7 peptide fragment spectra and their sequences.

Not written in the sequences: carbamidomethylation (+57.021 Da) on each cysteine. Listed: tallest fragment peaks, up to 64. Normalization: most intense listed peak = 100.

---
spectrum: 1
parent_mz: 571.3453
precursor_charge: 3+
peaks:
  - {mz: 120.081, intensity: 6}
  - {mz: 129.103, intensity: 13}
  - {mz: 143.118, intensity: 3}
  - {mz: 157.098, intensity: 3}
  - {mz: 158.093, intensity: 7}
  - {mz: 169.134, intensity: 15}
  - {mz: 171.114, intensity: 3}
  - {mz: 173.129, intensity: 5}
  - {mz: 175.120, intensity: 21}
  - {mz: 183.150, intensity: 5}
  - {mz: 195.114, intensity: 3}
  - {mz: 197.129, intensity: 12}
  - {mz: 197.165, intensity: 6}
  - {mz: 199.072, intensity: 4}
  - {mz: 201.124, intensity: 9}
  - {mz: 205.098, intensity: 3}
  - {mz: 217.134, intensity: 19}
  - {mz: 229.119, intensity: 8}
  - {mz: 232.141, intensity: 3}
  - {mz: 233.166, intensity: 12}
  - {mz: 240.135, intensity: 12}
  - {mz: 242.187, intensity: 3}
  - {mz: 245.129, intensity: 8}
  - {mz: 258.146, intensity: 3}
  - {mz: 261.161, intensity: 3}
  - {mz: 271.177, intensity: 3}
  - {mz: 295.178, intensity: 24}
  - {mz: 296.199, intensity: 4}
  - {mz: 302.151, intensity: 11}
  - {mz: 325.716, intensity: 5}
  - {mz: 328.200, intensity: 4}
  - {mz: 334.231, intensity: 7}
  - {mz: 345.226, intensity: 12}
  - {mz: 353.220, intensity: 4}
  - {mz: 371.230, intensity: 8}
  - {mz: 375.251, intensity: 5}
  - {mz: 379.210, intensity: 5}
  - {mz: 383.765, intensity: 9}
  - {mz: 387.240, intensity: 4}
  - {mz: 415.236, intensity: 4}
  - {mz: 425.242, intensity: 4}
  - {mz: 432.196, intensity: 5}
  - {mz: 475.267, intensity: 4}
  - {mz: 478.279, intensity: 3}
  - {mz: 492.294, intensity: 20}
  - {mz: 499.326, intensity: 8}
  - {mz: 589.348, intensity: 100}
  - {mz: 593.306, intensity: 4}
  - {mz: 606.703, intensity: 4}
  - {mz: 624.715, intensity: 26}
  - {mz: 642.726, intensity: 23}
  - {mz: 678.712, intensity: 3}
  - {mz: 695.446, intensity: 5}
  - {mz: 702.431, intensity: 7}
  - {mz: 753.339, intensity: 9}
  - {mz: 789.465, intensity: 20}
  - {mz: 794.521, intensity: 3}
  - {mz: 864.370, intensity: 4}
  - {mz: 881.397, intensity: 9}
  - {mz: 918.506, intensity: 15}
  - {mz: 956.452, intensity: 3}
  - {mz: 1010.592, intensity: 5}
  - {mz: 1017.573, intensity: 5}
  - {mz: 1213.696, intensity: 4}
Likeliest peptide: KLEKPVVESLPFGLR
How sure: near certain, 99%
Cleavages seen: 11 of 14 | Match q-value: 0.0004 | Neutral mass: 1711.014 Da
Fragment assignments:
m/z 175.120: y1
m/z 345.226: y3
m/z 492.294: y4
m/z 589.348: y5
m/z 295.178: y5^2
m/z 702.431: y6
m/z 789.465: y7
m/z 918.506: y8
m/z 1017.573: y9
m/z 1213.696: y11
m/z 242.187: b2
m/z 371.230: b3
m/z 499.326: b4
m/z 695.446: b6
m/z 794.521: b7
m/z 1010.592: b9
m/z 158.093: y1-17
m/z 271.177: y2-17
m/z 328.200: y3-17
m/z 475.267: y4-17
m/z 353.220: b3-18
m/z 143.118: internal GL-28
m/z 169.134: internal PV-28
m/z 171.114: internal GL
m/z 173.129: internal SL-28
m/z 197.129: internal PV
m/z 201.124: internal SL
m/z 205.098: internal FG
m/z 217.134: internal PF-28
m/z 229.119: internal VE
m/z 240.135: internal EK-18
m/z 245.129: internal PF
m/z 258.146: internal EK
m/z 296.199: internal PVV
m/z 302.151: internal PFG
m/z 415.236: internal LPFG
m/z 425.242: internal PVVE
m/z 120.081: immonium F

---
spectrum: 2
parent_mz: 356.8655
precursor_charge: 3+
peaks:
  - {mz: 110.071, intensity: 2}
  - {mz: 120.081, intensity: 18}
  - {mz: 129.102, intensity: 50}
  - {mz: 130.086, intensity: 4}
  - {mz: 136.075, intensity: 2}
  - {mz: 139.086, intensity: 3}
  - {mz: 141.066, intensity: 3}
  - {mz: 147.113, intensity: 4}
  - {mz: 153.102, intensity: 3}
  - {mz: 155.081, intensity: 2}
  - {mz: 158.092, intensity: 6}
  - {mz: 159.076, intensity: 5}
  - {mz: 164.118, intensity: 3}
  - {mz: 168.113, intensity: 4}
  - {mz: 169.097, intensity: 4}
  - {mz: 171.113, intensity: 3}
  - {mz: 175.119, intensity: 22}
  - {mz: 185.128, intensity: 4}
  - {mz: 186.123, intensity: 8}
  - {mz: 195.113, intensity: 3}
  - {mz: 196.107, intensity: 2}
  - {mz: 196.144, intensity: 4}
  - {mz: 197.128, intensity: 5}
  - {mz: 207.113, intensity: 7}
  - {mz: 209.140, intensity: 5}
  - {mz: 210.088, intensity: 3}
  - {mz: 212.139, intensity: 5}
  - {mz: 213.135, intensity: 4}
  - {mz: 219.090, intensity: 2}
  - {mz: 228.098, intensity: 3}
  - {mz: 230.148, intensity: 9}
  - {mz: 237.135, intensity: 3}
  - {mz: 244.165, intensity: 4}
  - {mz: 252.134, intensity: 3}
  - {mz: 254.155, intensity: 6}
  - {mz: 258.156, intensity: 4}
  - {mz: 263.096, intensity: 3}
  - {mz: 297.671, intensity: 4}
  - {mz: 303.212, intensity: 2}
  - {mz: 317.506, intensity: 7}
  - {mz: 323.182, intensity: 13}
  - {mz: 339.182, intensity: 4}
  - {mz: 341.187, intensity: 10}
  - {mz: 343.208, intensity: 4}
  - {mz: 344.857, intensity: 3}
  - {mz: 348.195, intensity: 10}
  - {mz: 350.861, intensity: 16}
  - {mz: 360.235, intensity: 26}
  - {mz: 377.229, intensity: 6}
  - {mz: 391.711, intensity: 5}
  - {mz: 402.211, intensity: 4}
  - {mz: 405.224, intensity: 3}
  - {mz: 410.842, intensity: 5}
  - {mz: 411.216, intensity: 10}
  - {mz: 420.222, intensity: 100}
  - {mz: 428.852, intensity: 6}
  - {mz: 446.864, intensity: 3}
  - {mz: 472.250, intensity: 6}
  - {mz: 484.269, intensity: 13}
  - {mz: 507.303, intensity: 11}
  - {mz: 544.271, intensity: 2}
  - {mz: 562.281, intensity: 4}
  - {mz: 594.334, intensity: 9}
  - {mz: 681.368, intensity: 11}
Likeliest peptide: TKGTSSFGKR
How sure: near certain, 99%
Cleavages seen: 9 of 9 | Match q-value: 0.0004 | Protein match: Large subunit ribosomal protein L37e (MGAL_10B070291, A0A8B6BGD5) | Neutral mass: 1067.575 Da
Fragment assignments:
m/z 175.119: y1
m/z 303.212: y2
m/z 360.235: y3
m/z 507.303: y4
m/z 254.155: y4^2
m/z 594.334: y5
m/z 297.671: y5^2
m/z 681.368: y6
m/z 341.187: y6^2
m/z 391.711: y7^2
m/z 420.222: y8^2
m/z 484.269: y9^2
m/z 323.182: y9^3
m/z 230.148: b2
m/z 562.281: b6
m/z 158.092: y1-17
m/z 343.208: y3-17
m/z 411.216: y8-18^2
m/z 212.139: b2-18
m/z 544.271: b6-18
m/z 350.861: precursor-18^3
m/z 141.066: internal GT-18
m/z 159.076: internal GT
m/z 186.123: internal KG
m/z 120.081: immonium F

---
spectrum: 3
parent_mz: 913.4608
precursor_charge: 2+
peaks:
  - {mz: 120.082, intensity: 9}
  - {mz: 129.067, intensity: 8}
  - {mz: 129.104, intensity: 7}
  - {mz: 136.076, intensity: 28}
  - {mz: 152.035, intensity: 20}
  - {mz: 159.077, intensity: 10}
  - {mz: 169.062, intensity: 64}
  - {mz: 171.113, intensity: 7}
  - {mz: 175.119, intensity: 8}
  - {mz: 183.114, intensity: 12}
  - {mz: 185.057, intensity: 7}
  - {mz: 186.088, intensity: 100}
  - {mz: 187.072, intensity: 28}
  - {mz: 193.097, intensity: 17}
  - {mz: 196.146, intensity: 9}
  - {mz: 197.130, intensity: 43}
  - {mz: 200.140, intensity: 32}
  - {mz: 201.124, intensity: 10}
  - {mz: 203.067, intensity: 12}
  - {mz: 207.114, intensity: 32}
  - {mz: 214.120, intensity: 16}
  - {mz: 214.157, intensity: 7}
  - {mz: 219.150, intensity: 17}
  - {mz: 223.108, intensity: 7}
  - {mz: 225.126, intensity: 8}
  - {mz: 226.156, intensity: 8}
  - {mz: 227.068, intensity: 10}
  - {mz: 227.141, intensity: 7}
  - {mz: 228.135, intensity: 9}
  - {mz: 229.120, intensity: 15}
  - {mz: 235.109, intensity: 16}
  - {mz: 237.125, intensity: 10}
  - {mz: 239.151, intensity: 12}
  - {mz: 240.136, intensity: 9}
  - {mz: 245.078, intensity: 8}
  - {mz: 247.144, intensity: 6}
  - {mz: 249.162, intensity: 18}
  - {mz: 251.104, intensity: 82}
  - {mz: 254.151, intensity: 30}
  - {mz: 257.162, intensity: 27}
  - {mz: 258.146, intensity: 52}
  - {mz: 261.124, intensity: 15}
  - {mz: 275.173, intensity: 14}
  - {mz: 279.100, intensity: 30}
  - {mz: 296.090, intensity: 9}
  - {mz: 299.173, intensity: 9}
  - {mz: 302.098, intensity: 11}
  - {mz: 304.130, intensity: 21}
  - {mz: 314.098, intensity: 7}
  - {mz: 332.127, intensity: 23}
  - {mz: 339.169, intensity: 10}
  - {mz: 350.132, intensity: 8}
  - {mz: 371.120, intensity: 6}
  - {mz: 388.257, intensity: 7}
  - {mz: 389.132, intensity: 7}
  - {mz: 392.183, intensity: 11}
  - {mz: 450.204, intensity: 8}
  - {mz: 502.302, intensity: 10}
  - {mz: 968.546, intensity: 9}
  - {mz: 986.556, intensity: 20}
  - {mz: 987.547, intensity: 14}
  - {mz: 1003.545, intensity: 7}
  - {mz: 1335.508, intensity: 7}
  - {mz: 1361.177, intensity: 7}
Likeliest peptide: GQIDYLGEDSFVNIQK
How sure: very likely, 90%
Cleavages seen: 5 of 15 | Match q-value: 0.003 | Protein match: Glycogenin glucosyltransferase (MGAL_10B012400, A0A8B6HP07) | Neutral mass: 1824.907 Da
Fragment assignments:
m/z 275.173: y2
m/z 388.257: y3
m/z 502.302: y4
m/z 186.088: b2
m/z 299.173: b3
m/z 129.104: y1-18
m/z 257.162: y2-18
m/z 258.146: y2-17
m/z 169.062: b2-17
m/z 302.098: internal GED
m/z 389.132: internal GEDS
m/z 392.183: internal IDY
m/z 120.082: immonium F
m/z 136.076: immonium Y

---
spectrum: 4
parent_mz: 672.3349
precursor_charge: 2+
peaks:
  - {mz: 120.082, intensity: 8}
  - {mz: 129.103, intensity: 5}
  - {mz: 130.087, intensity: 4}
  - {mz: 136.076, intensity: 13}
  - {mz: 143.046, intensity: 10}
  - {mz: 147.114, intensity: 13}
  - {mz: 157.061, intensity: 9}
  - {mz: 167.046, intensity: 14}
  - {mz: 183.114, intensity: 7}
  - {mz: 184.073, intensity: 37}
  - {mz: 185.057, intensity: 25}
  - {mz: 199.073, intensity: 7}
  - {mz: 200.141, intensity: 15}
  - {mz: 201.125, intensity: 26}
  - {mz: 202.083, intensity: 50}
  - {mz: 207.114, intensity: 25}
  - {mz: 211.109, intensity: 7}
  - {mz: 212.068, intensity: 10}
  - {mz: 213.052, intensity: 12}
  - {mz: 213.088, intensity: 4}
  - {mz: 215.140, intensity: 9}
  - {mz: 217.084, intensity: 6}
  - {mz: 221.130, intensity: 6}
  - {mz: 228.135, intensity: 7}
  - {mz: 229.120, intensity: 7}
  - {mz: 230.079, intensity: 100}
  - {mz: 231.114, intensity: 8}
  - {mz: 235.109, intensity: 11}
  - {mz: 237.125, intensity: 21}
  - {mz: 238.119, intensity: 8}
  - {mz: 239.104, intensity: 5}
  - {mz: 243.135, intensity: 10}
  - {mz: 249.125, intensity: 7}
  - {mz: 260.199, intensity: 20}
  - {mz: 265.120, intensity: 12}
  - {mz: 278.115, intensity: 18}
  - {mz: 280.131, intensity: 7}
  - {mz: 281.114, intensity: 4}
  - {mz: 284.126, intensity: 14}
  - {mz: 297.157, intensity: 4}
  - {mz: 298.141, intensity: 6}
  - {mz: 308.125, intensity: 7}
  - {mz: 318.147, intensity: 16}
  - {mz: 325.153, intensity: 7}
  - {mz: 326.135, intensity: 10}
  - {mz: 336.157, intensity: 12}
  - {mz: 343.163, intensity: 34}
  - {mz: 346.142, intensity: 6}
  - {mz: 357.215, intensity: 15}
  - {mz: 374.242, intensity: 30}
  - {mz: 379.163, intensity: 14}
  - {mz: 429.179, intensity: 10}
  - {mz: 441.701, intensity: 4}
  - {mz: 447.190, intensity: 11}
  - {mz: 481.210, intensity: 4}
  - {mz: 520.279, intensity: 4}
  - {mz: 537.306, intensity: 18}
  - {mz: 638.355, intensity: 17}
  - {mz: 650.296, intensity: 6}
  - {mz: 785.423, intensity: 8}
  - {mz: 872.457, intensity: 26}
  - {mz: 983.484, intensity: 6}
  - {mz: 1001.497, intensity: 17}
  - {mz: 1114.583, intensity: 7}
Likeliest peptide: NDLESFTYNLK
How sure: near certain, 99%
Cleavages seen: 9 of 10 | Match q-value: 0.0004 | Protein match: Endoplasmic reticulum chaperone BIP (MGAL_10B043700, A0A8B6DZ82) | Neutral mass: 1342.655 Da
Fragment assignments:
m/z 147.114: y1
m/z 260.199: y2
m/z 374.242: y3
m/z 537.306: y4
m/z 638.355: y5
m/z 785.423: y6
m/z 872.457: y7
m/z 1001.497: y8
m/z 1114.583: y9
m/z 230.079: b2
m/z 343.163: b3
m/z 129.103: y1-18
m/z 130.087: y1-17
m/z 357.215: y3-17
m/z 520.279: y4-17
m/z 983.484: y8-18
m/z 212.068: b2-18
m/z 213.052: b2-17
m/z 325.153: b3-18
m/z 326.135: b3-17
m/z 202.083: a2
m/z 199.073: internal ES-18
m/z 200.141: internal NL-28
m/z 201.125: internal DL-28
m/z 207.114: internal SF-28
m/z 215.140: internal LE-28
m/z 217.084: internal ES
m/z 221.130: internal FT-28
m/z 228.135: internal NL
m/z 229.120: internal DL
m/z 231.114: internal FT-18
m/z 235.109: internal SF
m/z 237.125: internal TY-28
m/z 243.135: internal LE
m/z 249.125: internal FT
m/z 265.120: internal TY
m/z 278.115: internal YN
m/z 318.147: internal SFT-18
m/z 336.157: internal SFT
m/z 379.163: internal TYN
m/z 120.082: immonium F
m/z 136.076: immonium Y

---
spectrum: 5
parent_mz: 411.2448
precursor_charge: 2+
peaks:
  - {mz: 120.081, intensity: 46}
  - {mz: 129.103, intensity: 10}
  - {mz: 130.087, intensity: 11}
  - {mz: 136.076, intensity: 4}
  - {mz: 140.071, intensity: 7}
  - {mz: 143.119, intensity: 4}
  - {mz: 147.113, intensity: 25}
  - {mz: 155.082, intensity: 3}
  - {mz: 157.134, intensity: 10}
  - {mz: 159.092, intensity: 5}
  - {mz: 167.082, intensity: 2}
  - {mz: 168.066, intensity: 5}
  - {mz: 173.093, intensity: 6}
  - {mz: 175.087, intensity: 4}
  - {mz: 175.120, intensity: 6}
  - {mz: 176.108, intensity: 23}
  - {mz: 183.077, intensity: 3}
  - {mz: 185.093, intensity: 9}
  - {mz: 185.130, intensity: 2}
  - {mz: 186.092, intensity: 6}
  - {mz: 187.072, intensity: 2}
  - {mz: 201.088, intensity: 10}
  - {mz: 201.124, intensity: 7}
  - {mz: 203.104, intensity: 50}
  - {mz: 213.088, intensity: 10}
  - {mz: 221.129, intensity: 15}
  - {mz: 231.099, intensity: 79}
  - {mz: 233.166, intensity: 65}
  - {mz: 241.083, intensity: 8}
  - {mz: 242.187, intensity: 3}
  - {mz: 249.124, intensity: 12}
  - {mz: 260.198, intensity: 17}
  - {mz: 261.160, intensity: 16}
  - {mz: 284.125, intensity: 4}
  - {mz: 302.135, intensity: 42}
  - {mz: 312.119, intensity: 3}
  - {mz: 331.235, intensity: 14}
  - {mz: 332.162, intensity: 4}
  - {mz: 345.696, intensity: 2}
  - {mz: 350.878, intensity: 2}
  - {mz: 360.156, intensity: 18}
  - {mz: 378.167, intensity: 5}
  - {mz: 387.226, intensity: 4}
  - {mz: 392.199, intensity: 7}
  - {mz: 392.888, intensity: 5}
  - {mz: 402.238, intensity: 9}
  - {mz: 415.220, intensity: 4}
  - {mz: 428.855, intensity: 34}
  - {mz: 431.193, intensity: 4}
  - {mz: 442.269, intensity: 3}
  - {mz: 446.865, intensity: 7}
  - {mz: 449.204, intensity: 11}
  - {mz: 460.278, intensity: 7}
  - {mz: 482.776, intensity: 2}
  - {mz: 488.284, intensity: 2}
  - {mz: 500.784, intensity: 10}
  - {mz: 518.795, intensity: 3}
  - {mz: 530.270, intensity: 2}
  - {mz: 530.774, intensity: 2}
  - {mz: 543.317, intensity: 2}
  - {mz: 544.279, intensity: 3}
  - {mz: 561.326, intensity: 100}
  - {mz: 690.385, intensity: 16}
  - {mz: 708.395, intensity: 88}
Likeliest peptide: IFTEAIK
How sure: near certain, 99%
Cleavages seen: 6 of 6 | Neutral mass: 820.475 Da
Fragment assignments:
m/z 147.113: y1
m/z 260.198: y2
m/z 331.235: y3
m/z 460.278: y4
m/z 561.326: y5
m/z 708.395: y6
m/z 261.160: b2
m/z 129.103: y1-18
m/z 130.087: y1-17
m/z 242.187: y2-18
m/z 442.269: y4-18
m/z 543.317: y5-18
m/z 690.385: y6-18
m/z 345.696: y6-18^2
m/z 544.279: b5-18
m/z 233.166: a2
m/z 402.238: precursor-18^2
m/z 157.134: internal AI-28
m/z 173.093: internal EA-28
m/z 183.077: internal EA-18
m/z 185.130: internal AI
m/z 201.088: internal EA
m/z 203.104: internal TE-28
m/z 213.088: internal TE-18
m/z 221.129: internal FT-28
m/z 231.099: internal TE
m/z 249.124: internal FT
m/z 284.125: internal TEA-18
m/z 302.135: internal TEA
m/z 360.156: internal FTE-18
m/z 378.167: internal FTE
m/z 415.220: internal TEAI
m/z 449.204: internal FTEA
m/z 120.081: immonium F

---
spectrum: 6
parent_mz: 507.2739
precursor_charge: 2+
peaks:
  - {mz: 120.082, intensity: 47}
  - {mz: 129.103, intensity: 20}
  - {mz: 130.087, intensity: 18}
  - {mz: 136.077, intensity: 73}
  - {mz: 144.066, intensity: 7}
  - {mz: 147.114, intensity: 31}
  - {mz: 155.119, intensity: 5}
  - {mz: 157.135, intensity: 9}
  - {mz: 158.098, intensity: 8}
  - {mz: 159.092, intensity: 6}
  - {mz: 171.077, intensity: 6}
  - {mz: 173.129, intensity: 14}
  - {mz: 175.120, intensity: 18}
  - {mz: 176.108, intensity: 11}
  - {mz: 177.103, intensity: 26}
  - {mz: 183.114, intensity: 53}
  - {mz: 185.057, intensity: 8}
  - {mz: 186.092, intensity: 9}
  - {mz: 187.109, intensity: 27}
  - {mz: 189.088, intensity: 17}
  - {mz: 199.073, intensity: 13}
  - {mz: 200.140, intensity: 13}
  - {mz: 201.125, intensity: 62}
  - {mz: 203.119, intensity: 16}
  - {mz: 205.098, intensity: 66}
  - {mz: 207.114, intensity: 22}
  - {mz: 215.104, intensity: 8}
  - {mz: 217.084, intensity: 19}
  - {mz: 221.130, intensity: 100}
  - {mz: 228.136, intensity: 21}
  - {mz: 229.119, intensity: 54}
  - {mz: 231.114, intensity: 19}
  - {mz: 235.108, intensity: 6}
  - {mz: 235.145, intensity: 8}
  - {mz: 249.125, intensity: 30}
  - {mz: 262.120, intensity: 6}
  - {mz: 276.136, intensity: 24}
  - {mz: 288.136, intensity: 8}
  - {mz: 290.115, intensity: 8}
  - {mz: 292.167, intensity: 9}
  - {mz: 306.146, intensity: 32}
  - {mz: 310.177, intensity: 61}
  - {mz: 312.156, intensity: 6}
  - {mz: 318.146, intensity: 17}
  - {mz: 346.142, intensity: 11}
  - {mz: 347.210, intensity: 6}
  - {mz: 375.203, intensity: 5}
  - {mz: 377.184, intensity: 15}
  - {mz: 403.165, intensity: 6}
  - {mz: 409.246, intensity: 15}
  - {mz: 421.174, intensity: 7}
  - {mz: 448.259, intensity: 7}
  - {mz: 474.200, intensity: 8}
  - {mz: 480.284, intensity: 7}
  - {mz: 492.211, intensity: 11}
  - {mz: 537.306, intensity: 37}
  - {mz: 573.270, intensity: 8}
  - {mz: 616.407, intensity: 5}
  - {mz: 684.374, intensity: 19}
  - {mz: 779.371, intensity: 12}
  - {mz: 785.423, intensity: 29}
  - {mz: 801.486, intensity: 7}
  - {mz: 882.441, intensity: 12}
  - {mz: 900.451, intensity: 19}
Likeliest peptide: LDTFGAVYK
How sure: near certain, 99%
Cleavages seen: 8 of 8 | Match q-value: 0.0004 | Protein match: 40S ribosomal protein S7 (MGAL_10B002301, A0A8B6BRR2) | Neutral mass: 1012.533 Da
Fragment assignments:
m/z 147.114: y1
m/z 310.177: y2
m/z 409.246: y3
m/z 480.284: y4
m/z 537.306: y5
m/z 684.374: y6
m/z 785.423: y7
m/z 900.451: y8
m/z 229.119: b2
m/z 129.103: y1-18
m/z 130.087: y1-17
m/z 292.167: y2-18
m/z 882.441: y8-18
m/z 312.156: b3-18
m/z 201.125: a2
m/z 228.136: internal GAV
m/z 276.136: internal FGA
m/z 288.136: internal TFG-18
m/z 306.146: internal TFG
m/z 375.203: internal FGAV
m/z 377.184: internal TFGA
m/z 421.174: internal DTFG
m/z 120.082: immonium F
m/z 136.077: immonium Y

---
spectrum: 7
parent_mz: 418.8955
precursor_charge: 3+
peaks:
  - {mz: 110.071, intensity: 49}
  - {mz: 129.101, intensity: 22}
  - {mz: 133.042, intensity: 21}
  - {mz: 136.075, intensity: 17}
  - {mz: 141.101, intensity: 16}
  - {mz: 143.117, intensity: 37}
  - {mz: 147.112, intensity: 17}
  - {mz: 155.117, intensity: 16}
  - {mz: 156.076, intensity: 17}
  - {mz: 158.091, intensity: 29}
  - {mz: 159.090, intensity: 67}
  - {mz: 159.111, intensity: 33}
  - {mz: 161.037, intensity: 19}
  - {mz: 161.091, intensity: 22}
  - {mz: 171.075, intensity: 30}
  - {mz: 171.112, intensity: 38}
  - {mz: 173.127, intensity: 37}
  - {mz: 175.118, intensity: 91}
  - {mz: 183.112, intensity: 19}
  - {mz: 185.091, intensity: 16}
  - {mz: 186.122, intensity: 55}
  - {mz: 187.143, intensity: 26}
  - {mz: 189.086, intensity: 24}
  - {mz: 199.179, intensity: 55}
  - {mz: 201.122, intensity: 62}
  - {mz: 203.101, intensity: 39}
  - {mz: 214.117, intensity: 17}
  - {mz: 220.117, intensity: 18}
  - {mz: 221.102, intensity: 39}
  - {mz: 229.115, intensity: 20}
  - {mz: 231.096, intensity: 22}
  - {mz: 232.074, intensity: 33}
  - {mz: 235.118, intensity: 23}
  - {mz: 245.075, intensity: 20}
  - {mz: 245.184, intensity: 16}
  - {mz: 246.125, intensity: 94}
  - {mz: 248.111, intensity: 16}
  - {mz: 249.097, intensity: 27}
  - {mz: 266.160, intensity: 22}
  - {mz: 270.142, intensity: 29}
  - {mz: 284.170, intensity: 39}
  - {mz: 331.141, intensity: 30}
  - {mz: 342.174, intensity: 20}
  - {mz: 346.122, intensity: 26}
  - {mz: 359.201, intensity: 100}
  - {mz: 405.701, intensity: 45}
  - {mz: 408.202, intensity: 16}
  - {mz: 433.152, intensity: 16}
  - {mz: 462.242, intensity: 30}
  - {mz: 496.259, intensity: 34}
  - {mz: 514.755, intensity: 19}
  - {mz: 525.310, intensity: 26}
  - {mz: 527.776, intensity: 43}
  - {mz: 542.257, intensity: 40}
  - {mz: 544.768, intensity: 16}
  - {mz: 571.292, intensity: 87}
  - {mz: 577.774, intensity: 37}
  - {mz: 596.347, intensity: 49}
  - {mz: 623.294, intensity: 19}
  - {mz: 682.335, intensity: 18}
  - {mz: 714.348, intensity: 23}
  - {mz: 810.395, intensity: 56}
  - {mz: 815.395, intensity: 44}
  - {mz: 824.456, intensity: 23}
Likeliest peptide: IINVTSSLHDR
How sure: near certain, 98%
Cleavages seen: 5 of 10 | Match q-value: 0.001 | Protein match: Uncharacterized protein (MGAL_10B015569, A0A8B6ES39) | Neutral mass: 1253.665 Da
Fragment assignments:
m/z 175.118: y1
m/z 714.348: y6
m/z 815.395: y7
m/z 408.202: y7^2
m/z 514.755: y9^2
m/z 571.292: y10^2
m/z 158.091: y1-17
m/z 199.179: a2
m/z 110.071: immonium H

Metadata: The sample comes from Mytilus galloprovincialis. Marine mussels were exposed for 3 days to benzo[a]pyrene, fullerene (nC60) or mixtures of benzo[a]pyrene with 1 mg/L nC60, against a DMSO vehicle control, to study the interaction of the two contaminants. Label-free shotgun proteomics of digestive gland tissue (3 pooled mussels per replicate) was used alongside DNA damage biomarkers and chemical uptake measurements. Sample conditions: material: digestive gland. The digesting enzyme was trypsin. MS/MS acquired on LTQ Orbitrap Velos.